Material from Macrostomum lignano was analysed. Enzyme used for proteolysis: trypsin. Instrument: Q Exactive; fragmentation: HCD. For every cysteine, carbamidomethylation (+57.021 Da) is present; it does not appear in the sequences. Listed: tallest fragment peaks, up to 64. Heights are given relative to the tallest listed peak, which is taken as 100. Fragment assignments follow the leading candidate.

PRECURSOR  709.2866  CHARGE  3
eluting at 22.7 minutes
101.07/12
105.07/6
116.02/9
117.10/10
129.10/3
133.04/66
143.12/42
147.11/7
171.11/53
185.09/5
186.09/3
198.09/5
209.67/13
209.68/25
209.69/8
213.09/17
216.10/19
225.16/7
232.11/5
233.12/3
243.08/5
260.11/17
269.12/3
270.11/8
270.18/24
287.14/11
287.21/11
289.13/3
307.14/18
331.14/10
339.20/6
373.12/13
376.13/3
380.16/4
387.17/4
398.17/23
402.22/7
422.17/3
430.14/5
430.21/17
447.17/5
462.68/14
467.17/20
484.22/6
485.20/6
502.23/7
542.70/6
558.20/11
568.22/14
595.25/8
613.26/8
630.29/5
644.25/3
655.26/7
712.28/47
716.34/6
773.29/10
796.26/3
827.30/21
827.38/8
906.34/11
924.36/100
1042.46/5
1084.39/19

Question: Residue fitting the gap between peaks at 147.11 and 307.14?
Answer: The residue mass of cysteine (C) with carbamidomethylation is 160.03, which matches the gap of 160.03.

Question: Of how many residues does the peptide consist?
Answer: A total of 19 residues.

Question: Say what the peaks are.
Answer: 924.36 y8, 133.04 Imm-C(cam), 171.11 b2, 712.28 y6, 143.12 a2, 270.18 b3, 398.17 internal-PDGQ, 827.30 y7, 467.17 y3, 216.10 internal-QS, 1084.39 y9, 307.14 y2, 260.11 internal-VC, 430.21 b4, 213.09 internal-PD, 568.22 y4, 462.68 y8²⁺, 373.12 internal-CPD, 101.07 Imm-Q, 906.34 y8-H2O, 270.11 internal-PDG, 827.38 b8, 613.26 internal-PDGQSQ, 655.26 y5, 147.11 y1, 402.22 a4, 485.20 internal-PDGQS, 542.70 y9²⁺, 198.09 internal-QS-H2O, 232.11 internal-VC-CO, 185.09 internal-PD-CO, 1042.46 b10, 430.14 internal-CPDG, 376.13 internal-SQC, 186.09 internal-GQ, 129.10 y1-H2O, 289.13 y2-H2O

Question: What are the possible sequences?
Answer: AVVCPDGQSQCPDGSTCCK [very strong]

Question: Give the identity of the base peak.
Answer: At m/z 924.36 the ion is y8, which denotes the last 8 residues (PDGSTCCK), charge 1+.

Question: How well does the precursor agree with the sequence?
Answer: By calculation the m/z is 709.2850, which means an error of +2.2 ppm.

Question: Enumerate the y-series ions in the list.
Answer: y1, y2, y3, y4, y5, y6, y7, y8 and y9.